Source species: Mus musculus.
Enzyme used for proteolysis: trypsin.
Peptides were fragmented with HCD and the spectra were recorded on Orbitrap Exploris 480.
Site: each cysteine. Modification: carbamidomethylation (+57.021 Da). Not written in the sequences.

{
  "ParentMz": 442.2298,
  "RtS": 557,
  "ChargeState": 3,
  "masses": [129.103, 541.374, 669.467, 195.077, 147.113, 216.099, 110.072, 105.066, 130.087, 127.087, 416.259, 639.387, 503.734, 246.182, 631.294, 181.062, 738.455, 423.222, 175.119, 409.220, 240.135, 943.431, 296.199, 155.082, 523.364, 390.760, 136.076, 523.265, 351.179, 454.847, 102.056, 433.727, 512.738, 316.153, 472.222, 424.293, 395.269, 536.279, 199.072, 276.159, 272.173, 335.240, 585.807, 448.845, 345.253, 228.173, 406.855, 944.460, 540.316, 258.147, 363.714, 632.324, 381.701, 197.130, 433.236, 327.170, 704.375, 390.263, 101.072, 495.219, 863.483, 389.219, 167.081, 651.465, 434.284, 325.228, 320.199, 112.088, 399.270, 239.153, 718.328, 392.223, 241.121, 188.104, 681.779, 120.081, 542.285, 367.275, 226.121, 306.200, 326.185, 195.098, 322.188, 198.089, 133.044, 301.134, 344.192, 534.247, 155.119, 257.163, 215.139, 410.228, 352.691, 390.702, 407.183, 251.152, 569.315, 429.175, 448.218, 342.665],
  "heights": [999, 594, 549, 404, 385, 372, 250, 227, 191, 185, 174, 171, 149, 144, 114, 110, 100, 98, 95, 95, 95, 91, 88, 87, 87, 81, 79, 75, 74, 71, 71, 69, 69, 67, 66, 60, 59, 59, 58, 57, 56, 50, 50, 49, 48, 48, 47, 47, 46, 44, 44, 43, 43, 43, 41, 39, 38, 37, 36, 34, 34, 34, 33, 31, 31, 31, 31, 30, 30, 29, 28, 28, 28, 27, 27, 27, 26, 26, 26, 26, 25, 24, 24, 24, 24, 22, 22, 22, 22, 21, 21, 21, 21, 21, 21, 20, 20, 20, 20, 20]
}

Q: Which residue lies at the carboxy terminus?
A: Residue: lysine (K).

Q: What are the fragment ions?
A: 147.113 y1; 276.159 y2; 534.247 y4; 631.294 y5; 316.153 y5++; 718.328 y6; 943.431 y8; 472.222 y8++; 536.279 y9++; 585.807 y10++; 423.222 y11+++; 155.082 b2; 129.103 y1-H2O; 130.087 y1-NH3; 258.147 y2-H2O; 127.087 a2; 101.072 imm Q; 102.056 imm E

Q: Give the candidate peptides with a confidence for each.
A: GPVKPQSPEEEK, probability 0.99